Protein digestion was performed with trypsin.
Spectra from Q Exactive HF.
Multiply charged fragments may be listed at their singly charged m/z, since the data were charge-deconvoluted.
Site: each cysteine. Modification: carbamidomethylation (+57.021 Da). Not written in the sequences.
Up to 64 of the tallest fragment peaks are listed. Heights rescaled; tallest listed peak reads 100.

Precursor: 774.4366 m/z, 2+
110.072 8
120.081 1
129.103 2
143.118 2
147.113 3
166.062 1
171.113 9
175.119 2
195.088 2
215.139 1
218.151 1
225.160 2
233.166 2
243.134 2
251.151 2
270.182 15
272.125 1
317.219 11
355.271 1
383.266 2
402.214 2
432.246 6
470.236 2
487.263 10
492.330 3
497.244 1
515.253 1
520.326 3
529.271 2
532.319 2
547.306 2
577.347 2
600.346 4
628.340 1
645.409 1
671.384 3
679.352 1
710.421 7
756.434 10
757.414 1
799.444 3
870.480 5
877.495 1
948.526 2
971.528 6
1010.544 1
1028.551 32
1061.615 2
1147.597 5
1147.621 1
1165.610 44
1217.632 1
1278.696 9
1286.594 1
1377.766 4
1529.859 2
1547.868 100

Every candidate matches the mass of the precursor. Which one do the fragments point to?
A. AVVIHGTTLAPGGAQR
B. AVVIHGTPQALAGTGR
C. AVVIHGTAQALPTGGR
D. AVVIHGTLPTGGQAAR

Candidate C: AVVIHGTAQALPTGGR. Series b and y, matched ions: 12 for A, 12 for B, 19 for C and 12 for D.

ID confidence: 99%
Fragment ions:
175.12 → y1+
487.26 → y5+
600.35 → y6+
671.38 → y7+
799.44 → y8+
870.48 → y9+
971.53 → y10+
1028.55 → y11+
1165.61 → y12+
1278.70 → y13+
1377.77 → y14+
171.11 → b2+
270.18 → b3+
383.27 → b4+
520.33 → b5+
577.35 → b6+
877.50 → b9+
948.53 → b10+
1061.62 → b11+
470.24 → y5-NH3+
1010.54 → y11-H2O+
1147.60 → y12-H2O+
143.12 → a2+
355.27 → a4+
492.33 → a5+
1547.87 → precursor+
195.09 → internal-HG
251.15 → internal-IH
110.07 → immonium H